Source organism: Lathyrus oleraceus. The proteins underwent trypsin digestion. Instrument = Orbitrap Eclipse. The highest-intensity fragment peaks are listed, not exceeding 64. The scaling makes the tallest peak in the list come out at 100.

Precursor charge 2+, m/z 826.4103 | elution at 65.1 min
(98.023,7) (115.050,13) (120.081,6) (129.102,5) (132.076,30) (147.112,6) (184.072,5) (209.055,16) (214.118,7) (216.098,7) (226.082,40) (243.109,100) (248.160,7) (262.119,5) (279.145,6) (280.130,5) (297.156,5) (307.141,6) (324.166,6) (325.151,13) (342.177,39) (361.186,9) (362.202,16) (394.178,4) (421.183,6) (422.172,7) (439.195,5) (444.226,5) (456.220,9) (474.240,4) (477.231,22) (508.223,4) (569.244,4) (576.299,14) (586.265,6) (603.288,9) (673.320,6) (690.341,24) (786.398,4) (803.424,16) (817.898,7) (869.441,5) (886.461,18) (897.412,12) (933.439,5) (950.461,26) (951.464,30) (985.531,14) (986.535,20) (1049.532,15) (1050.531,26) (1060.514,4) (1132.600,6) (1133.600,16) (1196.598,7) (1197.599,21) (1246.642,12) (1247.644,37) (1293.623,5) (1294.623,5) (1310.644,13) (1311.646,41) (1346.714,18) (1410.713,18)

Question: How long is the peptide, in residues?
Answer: 14 residues.

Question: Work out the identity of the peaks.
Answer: 147.11 (y1), 248.16 (y2), 362.20 (y3), 477.23 (y4), 576.30 (y5), 690.34 (y6), 803.42 (y7), 950.46 (y8), 1049.53 (y9), 1196.60 (y10), 1310.64 (y11), 243.11 (b2), 342.18 (b3), 456.22 (b4), 603.29 (b5), 129.10 (y1-H2O), 673.32 (y6-NH3), 786.40 (y7-NH3), 886.46 (y8-CH4SO), 933.44 (y8-NH3), 985.53 (y9-CH4SO), 1132.60 (y10-CH4SO), 1246.64 (y11-CH4SO), 1293.62 (y11-NH3), 226.08 (b2-NH3), 324.17 (b3-H2O), 325.15 (b3-NH3), 439.20 (b4-NH3), 586.27 (b5-NH3), 817.90 (prec-NH3 2+), 214.12 (int VN), 216.10 (int NT), 262.12 (int NF), 361.19 (int VNF), 394.18 (int FVM[+15.9949]), 474.24 (int VM[+15.9949]LN), 508.22 (int NFVM[+15.9949]), 120.08 (F immonium), 951.46 (y8 iso1), 1294.62 (y11-NH3 iso1)

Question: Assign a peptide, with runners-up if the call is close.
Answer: NQVNFVM[+15.9949]LNVDNTK (prob. 99%)

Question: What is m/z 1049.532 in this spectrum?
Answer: m/z 1049.532: y9, the last 9 residues (VMLNVDNTK), charge 1+.

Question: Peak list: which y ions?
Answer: y1, y2, y3, y4, y5, y6, y7, y8, y9, y10 and y11.

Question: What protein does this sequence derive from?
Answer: Thioredoxin-like protein HCF164, chloroplastic (KIW84_024809, A0A9D4YHQ4, Pisum sativum), residues 168 to 181.

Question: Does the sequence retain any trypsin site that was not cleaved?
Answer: None present.